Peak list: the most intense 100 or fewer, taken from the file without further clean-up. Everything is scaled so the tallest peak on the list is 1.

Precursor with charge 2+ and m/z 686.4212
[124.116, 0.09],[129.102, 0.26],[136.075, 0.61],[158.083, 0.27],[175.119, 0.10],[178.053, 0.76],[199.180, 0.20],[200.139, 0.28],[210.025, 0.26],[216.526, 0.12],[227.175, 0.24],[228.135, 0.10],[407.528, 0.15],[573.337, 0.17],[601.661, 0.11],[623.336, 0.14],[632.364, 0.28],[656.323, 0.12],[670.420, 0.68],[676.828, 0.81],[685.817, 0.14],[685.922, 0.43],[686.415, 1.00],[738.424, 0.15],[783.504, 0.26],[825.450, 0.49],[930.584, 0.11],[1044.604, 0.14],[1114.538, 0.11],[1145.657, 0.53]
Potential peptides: {"LLTNFLPLKGQK": "probable, 90%"}
Modified residues: none
Formula: C65H110N16O16
Monoisotopic mass: 1370.8286 Da
Precursor mass error: -0.5 ppm
Matched intensity: 39%
Bonds covered: 5 of 11
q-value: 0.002
From protein: GTP-binding protein 10 (GTPBP10, A4D1E9)
Neutral mass: 1370.828 Da
Order not fixed by the main ion series: P7-K12
Assigned peaks:
- y1-H2O, 129.10
- a2, 199.18
- b2, 227.18
- y10²⁺, 573.34
- y6, 670.42
- precursor²⁺, 686.42
- y7, 783.50
- y8, 930.58
- y9, 1044.60
- y10, 1145.66

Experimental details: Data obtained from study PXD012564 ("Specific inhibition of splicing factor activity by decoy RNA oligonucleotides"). The material is from Homo sapiens. The sample: strain: HEK293; material: nuclear extract; extract: biotinylated RNA oligonucleotide pull-down. Proteins were cut into peptides with trypsin. The instrument used was Q Exactive. Processing: isotope clusters collapsed and converted to charge 1; other peaks left as measured.